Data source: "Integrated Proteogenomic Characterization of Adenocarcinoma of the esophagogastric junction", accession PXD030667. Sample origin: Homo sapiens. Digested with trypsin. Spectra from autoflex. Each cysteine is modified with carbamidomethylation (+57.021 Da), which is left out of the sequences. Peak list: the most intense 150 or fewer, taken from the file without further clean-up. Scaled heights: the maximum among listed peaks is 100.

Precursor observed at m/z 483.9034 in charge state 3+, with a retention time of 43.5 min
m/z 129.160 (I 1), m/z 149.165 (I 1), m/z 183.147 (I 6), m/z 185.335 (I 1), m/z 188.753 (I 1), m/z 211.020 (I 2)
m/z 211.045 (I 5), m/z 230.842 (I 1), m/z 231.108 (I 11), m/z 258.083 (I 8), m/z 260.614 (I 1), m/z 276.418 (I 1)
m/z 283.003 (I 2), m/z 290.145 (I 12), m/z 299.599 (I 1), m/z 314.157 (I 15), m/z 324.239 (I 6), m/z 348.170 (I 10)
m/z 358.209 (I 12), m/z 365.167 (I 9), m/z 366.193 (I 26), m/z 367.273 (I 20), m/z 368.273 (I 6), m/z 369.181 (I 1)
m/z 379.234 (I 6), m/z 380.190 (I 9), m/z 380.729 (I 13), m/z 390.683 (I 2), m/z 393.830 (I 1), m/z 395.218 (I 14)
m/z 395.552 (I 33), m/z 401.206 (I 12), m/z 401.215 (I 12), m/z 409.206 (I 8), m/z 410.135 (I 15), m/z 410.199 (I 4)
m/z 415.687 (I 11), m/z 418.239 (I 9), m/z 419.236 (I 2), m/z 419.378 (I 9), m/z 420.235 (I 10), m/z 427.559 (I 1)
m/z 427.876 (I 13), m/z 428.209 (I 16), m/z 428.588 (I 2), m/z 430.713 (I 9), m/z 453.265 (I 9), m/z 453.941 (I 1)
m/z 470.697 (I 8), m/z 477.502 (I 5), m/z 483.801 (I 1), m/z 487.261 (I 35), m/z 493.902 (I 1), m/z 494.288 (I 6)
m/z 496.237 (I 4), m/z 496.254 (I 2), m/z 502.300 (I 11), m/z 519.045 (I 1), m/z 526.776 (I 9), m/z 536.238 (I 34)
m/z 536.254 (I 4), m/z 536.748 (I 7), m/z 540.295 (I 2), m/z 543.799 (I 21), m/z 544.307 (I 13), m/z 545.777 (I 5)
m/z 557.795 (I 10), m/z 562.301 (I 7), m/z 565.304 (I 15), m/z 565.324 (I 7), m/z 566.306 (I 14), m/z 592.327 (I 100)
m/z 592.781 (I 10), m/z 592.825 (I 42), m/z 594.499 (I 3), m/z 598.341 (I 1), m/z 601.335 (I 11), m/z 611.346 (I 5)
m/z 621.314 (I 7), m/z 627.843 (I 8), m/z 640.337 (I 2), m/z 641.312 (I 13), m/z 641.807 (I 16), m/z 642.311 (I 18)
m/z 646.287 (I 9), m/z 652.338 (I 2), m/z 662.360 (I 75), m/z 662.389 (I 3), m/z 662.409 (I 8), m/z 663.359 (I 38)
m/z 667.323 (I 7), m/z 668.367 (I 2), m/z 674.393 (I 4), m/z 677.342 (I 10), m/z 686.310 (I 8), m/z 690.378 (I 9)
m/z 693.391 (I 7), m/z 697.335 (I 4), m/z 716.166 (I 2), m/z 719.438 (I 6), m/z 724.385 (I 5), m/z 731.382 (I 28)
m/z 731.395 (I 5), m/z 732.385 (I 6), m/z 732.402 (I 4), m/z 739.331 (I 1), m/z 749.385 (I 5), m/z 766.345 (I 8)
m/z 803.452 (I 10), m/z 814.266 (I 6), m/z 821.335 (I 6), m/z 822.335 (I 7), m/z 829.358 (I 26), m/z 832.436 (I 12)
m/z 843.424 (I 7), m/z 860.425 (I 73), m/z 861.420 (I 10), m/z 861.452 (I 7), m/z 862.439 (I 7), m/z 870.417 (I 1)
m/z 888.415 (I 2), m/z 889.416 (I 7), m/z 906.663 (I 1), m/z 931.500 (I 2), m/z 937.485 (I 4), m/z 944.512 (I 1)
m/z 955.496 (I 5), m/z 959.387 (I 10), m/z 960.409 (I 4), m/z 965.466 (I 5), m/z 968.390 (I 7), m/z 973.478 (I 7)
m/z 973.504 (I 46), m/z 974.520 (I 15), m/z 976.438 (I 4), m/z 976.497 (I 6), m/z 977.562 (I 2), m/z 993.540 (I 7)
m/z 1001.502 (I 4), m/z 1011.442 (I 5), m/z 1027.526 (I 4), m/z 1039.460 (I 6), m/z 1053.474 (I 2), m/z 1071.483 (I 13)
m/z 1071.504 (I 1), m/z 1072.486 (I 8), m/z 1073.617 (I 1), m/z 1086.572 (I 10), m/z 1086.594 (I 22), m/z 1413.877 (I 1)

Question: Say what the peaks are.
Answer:
290.145: y2
418.239: y3
565.304: y4
662.360: y5
829.358: y6
1071.483: y8
536.238: y8++
592.781: y9++
641.312: y10++
427.876: y10+++
379.234: b4
401.215: y3-NH3
731.382: y6-H3PO4
366.193: y6-H3PO4++
860.425: y7-H3PO4
430.713: y7-H3PO4++
470.697: y7-H2O++
973.504: y8-H3PO4
1053.474: y8-H2O
487.261: y8-H3PO4++
1086.594: y9-H3PO4
543.799: y9-H3PO4++
592.327: y10-H3PO4++
627.843: y11-H3PO4++
690.378: b7-H3PO4
453.265: PLLE internal
428.209: y10+++ isotope
592.825: y10-H3PO4++ isotope
641.807: y10++ isotope
642.311: y10++ 2nd isotope
663.359: y5 isotope
732.385: y6-H3PO4 isotope
1072.486: y8 isotope

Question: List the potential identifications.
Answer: PAPLLES[Phospho]PFKDR
Chance of being right: 0.99
Next best: none